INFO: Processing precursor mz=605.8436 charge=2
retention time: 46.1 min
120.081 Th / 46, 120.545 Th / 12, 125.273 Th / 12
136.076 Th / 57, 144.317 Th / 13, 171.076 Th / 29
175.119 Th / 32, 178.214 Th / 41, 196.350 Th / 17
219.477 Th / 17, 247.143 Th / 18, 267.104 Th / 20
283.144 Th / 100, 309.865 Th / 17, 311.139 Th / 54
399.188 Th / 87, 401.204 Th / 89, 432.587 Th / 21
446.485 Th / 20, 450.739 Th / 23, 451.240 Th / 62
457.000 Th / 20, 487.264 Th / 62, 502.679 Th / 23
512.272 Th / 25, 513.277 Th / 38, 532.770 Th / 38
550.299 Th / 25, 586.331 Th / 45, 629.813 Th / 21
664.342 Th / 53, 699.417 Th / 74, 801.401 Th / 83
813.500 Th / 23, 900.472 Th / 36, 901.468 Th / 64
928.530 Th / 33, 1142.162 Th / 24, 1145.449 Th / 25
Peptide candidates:
1. [Delta:H(2)C(2)]-SGIDILVGTPGR, 80%
Precursor neutral mass: 1209.673 Da
Fragment ions:
* 399.19 = b4
* 699.42 = y7
* 487.26 = y5
* 586.33 = y6
* 175.12 = y1
* 171.08 = b2
* 512.27 = b5

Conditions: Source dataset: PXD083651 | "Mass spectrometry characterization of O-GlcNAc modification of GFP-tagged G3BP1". The study covers Homo sapiens and Rattus norvegicus. Recorded for this sample: strain: H9c2; material: cardiomyoblast cells, GFP-Trap eluate gel band; genotype: overexpression of human EGFP-G3BP1 (adenovirus); dose: MOI 50; time: 24 h after transduction; medium: DMEM with 10% fetal bovine serum; extract: GFP-Trap pull-down, in-gel trypsin digest; fraction: gel bands a-b (~79 kDa doublet). Protein cleavage by trypsin. Spectra were recorded on Orbitrap Fusion Lumos using HCD fragmentation.